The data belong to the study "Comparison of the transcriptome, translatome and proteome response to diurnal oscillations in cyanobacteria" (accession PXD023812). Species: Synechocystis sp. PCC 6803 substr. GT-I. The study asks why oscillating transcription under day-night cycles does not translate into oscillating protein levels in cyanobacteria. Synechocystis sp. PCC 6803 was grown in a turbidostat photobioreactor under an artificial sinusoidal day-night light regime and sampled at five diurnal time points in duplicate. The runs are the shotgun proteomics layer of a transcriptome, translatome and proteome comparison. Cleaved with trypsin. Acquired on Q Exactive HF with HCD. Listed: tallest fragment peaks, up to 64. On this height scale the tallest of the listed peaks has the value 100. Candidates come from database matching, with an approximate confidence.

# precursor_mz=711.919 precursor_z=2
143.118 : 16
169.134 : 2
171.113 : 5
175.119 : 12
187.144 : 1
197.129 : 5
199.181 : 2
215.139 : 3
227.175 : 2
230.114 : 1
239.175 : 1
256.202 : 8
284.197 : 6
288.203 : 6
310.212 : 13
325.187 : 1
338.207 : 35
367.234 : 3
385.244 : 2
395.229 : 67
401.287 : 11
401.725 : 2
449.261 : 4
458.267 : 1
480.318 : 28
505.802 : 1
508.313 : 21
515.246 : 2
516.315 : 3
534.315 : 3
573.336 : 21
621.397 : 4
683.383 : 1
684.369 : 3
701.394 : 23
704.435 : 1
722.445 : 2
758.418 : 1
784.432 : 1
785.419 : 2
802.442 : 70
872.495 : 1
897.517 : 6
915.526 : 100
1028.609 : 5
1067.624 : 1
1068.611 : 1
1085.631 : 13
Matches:
1. (-17.03)-QLIGILTQGDIIR | 0.99
Modifications: cyclisation to pyroglutamate on the N-terminus | Molecular formula: C64H111N17O19 | Share of listed intensity explained: 97% | Source protein: IMP dehydrogenase (guaB, Q55552) | Measured neutral mass: 1421.823 Da
Annotated peaks: y8 (915.526), y7 (802.442), b4 (395.229), b3 (338.207), a5 (480.318), y6 (701.394), y5 (573.336), b5 (508.313), IG-CO internal (143.118), y10 (1085.631), a3 (310.212), y1 (175.119), y3 (401.287), y8-H2O (897.517), y2 (288.203), LIG internal (284.197), y9 (1028.609), IG internal (171.113), a2 (197.129), b6 (621.397), y8-H2O++ (449.261), y4 (516.315), a4 (367.234), y6-NH3 (684.369), y10-H2O++ (534.315), LT internal (215.139), GILT internal (385.244), y7++ (401.725), b7 (722.445), y7-NH3 (785.419), LI-CO internal (199.181), LI internal (227.175), y10-H2O (1067.624), y8++ (458.267), y7-H2O (784.432), y6-H2O (683.383), y9-H2O++ (505.802), TQ internal (230.114), LT-CO internal (187.144), y10-NH3 (1068.611), b7-H2O (704.435)